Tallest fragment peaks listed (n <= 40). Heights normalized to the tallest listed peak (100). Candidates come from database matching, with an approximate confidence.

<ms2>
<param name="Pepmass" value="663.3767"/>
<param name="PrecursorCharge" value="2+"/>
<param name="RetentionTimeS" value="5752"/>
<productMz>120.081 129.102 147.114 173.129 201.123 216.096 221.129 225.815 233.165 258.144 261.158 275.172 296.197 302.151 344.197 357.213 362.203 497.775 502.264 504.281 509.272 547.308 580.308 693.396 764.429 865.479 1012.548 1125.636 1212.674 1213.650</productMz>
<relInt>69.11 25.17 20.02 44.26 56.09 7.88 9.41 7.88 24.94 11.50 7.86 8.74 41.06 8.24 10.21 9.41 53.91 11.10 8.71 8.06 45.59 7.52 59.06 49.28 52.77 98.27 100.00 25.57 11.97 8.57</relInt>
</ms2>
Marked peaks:
ion	m/z
y1 +K	147.11
y2 +Q	275.17
y3 +S	362.20
y4 +F	509.27
y5 +A	580.31
y6 +L	693.40
y7 +A	764.43
y8 +T	865.48
y9 +F	1012.55
y10 +I	1125.64
y11 +S	1212.67
b2 +LS	201.12
y1-H2O	129.10
y2-NH3	258.14
y3-H2O	344.20
y9-H2O^2	497.78
b3-H2O	296.20
a2	173.13
int. SQ	216.10
int. IF-CO	233.17
int. IF	261.16
int. TALA	357.21
immonium F	120.08
Interpretation: LSIFTALAFSQK
Reliability: 99%
Close rivals: none found
Modifications: none
Molecular formula: C63H100N14O17
Calculated mass: 1324.7391 Da
Mass error: -0.2 ppm
Share of listed intensity explained: 94%
Backbone bonds with an ion: 11 of 11
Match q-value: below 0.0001
Protein: W2 domain-containing protein (LOC101260819, A0A3Q7GQR0)

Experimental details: Sample source (organism): Solanum lycopersicum. Experimental condition: strain: Micro-Tom; material: stamens from 10 mm floral buds. Proteolysis was carried out with trypsin. Measured on Q Exactive.